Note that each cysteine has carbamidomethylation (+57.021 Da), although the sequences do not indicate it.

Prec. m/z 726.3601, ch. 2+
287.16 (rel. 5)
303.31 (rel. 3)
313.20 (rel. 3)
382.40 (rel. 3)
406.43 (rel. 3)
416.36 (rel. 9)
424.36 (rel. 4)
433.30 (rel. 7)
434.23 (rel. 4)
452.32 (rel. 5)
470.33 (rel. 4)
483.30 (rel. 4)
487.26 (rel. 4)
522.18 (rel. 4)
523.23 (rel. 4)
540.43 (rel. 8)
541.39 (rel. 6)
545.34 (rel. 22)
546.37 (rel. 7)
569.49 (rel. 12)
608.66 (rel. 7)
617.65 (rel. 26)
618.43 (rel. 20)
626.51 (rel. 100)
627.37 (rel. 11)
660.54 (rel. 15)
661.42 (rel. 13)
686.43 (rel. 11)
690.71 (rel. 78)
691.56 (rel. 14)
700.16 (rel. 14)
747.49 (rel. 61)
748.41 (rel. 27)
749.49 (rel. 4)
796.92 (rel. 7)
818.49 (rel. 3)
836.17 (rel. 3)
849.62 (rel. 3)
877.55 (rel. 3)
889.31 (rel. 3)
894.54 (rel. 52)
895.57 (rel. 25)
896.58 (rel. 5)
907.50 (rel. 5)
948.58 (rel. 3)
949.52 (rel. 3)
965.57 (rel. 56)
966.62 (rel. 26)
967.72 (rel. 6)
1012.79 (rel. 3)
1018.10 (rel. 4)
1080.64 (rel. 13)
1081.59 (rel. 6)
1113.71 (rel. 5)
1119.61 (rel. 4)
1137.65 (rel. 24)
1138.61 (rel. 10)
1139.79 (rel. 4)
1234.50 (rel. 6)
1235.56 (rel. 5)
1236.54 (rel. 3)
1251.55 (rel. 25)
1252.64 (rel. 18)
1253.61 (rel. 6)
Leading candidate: SINGDAFSDEIKR (confident, 99%)
Modified residues: none
Bond coverage: 10 of 12
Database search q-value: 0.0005
Residues whose order the peaks leave open: S1-I2, K12-R13
Fragment matches:
303.31  y2 +KR
416.36  y3 +I
545.34  y4 +E
660.54  y5 +D
747.49  y6 +S
894.54  y7 +F
965.57  y8 +A
483.30  y8^2+
1080.64  y9 +D
1137.65  y10 +G
569.49  y10^2+
1251.55  y11 +N
626.51  y11^2+
487.26  b5
907.50  b9
877.55  y7-NH3
948.58  y8-NH3
1119.61  y10-H2O
470.33  b5-NH3
287.16  a3
546.37  y4 isotope
748.41  y6 isotope
895.57  y7 isotope
966.62  y8 isotope
1081.59  y9 isotope
1138.61  y10 isotope
1252.64  y11 isotope

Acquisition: Digestion was done with trypsin. The mass spectrometer was LTQ Orbitrap Velos. Expect fragment mass errors of up to 0.5 m/z.